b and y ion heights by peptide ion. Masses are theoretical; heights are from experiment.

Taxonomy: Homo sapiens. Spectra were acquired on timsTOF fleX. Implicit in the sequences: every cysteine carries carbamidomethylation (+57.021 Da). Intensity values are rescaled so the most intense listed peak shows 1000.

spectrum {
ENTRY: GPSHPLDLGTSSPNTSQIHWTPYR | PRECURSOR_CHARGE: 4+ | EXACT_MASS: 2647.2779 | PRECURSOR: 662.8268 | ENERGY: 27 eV
mz;I;annotation
379.172;432;b4
409.214;668;b8^2
430.214;503;y6^2
435.235;320;y3
488.248;509;b10^2
536.283;432;y4
575.280;1000;b12^2
589.309;385;b6
594.301;609;y9^2
644.825;438;y10^2
704.336;379;b7
722.362;225;y5
750.373;592;y12^2
793.889;468;y13^2
817.420;361;b8
837.405;172;y14^2
859.421;337;y6
874.442;882;b9
916.440;604;y16^2
972.505;266;y7
975.489;444;b10
1062.521;325;b11
1149.553;272;b12
1187.596;154;y9
}

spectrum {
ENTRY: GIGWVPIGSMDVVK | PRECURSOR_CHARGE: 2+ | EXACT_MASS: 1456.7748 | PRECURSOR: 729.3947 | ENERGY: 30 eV
mz;I;annotation
228.134;147;b3
246.181;242;y2
414.214;242;b4
513.282;702;b5
610.335;171;b6
678.349;171;y6
723.419;178;b7
735.371;171;y7
780.440;135;b8
867.472;24;b9
945.507;1000;y9
998.513;29;b10
1044.576;187;y10
1287.677;76;y12
}

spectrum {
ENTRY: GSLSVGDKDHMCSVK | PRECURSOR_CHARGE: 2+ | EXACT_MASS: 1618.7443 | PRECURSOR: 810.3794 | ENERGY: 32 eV
mz;I;annotation
493.244;933;y4
761.343;867;y6
876.370;950;y7
1119.492;1000;y9
1127.515;883;b11
1176.514;767;y10
1362.614;383;y12
}

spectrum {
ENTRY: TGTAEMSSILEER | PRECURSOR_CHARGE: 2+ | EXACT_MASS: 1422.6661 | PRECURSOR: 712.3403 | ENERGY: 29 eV
mz;I;annotation
260.124;144;b3
304.162;142;y2
331.161;125;b4
433.204;239;y3
460.204;524;b5
546.288;432;y4
591.244;282;b6
659.372;291;y5
678.276;260;b7
746.404;416;y6
765.308;140;b8
833.436;1000;y7
878.392;269;b9
964.477;744;y8
991.477;161;b10
1093.519;203;y9
1120.519;40;b11
1164.557;192;y10
1249.562;49;b12
1265.604;100;y11
1322.626;26;y12
}

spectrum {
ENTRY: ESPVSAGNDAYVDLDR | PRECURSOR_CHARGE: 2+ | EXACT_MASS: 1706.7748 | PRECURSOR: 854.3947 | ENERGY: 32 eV
mz;I;annotation
403.230;438;y3
500.235;633;b5
518.257;141;y4
571.272;688;b6
617.325;352;y5
851.426;273;y7
928.401;312;b10
966.453;391;y8
1080.496;1000;y9
1091.464;281;b11
1137.517;141;y10
1208.554;375;y11
1295.586;398;y12
1533.670;523;b15
}

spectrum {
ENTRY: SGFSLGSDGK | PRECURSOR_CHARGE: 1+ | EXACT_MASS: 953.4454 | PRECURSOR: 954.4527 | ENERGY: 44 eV
mz;I;annotation
406.193;1000;y4
463.215;609;y5
576.299;371;y6
636.299;838;b7
751.326;505;b8
810.399;543;y8
867.421;495;y9
}

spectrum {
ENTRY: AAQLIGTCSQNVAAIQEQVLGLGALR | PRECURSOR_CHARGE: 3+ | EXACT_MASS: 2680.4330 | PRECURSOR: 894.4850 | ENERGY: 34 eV
mz;I;annotation
359.240;180;y3
384.224;484;b4
416.262;328;y4
463.793;631;y9^2
497.308;606;b5
529.346;517;y5
554.330;475;b6
586.367;1000;y6
592.343;639;y11^2
648.885;853;y12^2
655.377;558;b7
684.404;385;y13^2
699.451;812;y7
719.922;606;y14^2
798.520;353;y8
815.408;606;b8
902.440;221;b9
926.578;500;y9
1014.039;467;y19^2
1055.621;475;y10
1093.073;688;y21^2
1144.542;574;b11
1183.679;410;y11
1206.157;434;y23^2
1296.763;74;y12
1314.647;74;b13
1367.801;402;y13
1385.684;82;b14
1438.838;434;y14
}

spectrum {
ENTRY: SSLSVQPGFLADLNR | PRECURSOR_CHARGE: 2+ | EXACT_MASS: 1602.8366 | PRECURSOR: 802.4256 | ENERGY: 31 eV
mz;I;annotation
289.162;369;y2
375.187;235;b4
402.246;570;y3
474.256;389;b5
517.273;141;y4
588.310;564;y5
602.314;853;b6
699.367;201;b7
701.394;342;y6
848.462;376;y7
903.457;329;b9
905.484;443;y8
1002.537;1000;y9
1016.541;228;b10
1087.578;383;b11
1130.595;597;y10
1229.664;235;y11
}

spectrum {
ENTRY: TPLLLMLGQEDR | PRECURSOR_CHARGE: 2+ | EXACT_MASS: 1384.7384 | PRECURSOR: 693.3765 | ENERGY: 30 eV
mz;I;annotation
312.192;645;b3
425.276;622;b4
538.360;444;b5
604.269;452;y5
669.400;333;b6
717.353;1000;y6
782.484;452;b7
839.506;667;b8
848.393;526;y7
961.477;785;y8
1074.561;444;y9
1187.645;674;y10
}

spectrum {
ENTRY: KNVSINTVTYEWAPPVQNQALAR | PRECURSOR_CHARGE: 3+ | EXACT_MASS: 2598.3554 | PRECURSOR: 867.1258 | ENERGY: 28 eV
mz;I;annotation
359.240;137;y3
400.722;171;y7^2
547.309;1000;y10^2
558.336;108;y5
582.828;247;y11^2
656.373;47;b6
672.379;124;y6
675.867;175;y12^2
718.364;193;b12^2
753.883;425;b13^2
800.437;184;y7
802.409;119;b14^2
856.489;236;b8
899.506;108;y8
921.979;151;y16^2
957.536;153;b9
996.559;81;y9
1085.550;20;b19^2
1093.611;142;y10
1120.600;54;b10
1164.648;49;y11
1177.611;164;b21^2
1249.642;81;b11
1350.728;106;y12
1435.722;20;b12
1506.759;97;b13
}

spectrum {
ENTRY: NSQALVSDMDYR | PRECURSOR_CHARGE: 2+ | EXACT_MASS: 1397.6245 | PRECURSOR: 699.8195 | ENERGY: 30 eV
mz;I;annotation
202.082;226;b2
330.141;495;b3
338.182;373;y2
401.178;439;b4
514.262;330;b5
584.250;509;y4
613.330;340;b6
699.277;307;y5
700.362;566;b7
786.309;1000;y6
885.377;278;y7
998.461;255;y8
1061.457;241;b10
1069.498;127;y9
1197.557;203;y10
}

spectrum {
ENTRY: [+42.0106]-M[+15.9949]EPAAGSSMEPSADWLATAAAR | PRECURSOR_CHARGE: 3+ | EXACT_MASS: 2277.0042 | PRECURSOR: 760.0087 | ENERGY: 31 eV
mz;I;annotation
317.193;131;y3
319.096;389;b2
388.230;354;y4
416.149;116;b3
430.243;414;y8^2
487.186;404;b4
489.278;611;y5
558.223;242;b5
560.315;561;y6
615.244;369;b6
615.317;1000;y12^2
673.399;404;y7
702.276;232;b7
745.359;344;y14^2
832.391;293;y16^2
859.478;237;y8
860.902;172;y17^2
896.420;384;y18^2
974.505;379;y9
980.465;293;y20^2
1045.542;151;y10
1049.391;333;b10
1132.575;141;y11
1229.627;409;y12
1304.513;116;b13
1358.670;126;y13
}

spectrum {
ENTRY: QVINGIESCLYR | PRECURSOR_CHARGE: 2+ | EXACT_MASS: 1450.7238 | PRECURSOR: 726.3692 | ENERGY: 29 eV
mz;I;annotation
228.134;968;b2
341.218;476;b3
455.261;548;b4
611.297;714;y4
625.367;452;b6
698.329;532;y5
754.409;381;b7
827.372;349;y6
997.477;310;y8
1111.520;1000;y9
1224.604;286;y10
}